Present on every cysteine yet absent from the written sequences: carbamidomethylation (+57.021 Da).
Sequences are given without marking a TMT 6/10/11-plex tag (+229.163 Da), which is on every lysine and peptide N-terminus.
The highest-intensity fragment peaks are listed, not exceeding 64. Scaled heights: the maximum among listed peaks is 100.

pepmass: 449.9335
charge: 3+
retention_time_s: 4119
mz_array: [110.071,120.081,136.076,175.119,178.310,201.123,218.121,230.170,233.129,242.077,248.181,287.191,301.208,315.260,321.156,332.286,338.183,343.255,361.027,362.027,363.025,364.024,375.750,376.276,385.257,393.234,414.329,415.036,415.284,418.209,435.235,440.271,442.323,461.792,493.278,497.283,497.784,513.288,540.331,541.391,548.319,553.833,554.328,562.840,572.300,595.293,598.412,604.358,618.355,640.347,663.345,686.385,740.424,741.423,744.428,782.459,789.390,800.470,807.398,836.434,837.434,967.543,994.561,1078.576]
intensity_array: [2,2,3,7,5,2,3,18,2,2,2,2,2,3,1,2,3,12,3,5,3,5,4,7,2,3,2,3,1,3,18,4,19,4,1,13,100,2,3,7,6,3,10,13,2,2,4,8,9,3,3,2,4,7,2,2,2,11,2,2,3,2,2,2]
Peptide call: LVVGSDLPYR
How sure: 99%
Lower-ranked matches: none
Mass error: +1.9 ppm
Matched intensity: 33%
Bond coverage: 9 of 9
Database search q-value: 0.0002
Precursor neutral mass: 1346.779 Da
Order taken from the database: none
Matched peaks:
- immonium Y, 136.076
- y1, 175.119
- y3²⁺, 218.121
- tag ion, 230.170
- a1, 315.260
- y2-NH3, 321.156
- y2, 338.183
- b1, 343.255
- a2, 414.329
- y3-NH3, 418.209
- y3, 435.235
- b2, 442.323
- b3, 541.391
- y4, 548.319
- b4, 598.412
- y5, 663.345
- b6-H2O, 782.459
- y7-H2O, 789.390
- b6, 800.470
- y7, 807.398

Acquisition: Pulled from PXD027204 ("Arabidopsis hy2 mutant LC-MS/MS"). Sample source (organism): Arabidopsis thaliana. Digestion enzyme: trypsin. The fragmentation method was HCD, and the measurements were made on Orbitrap Fusion Lumos.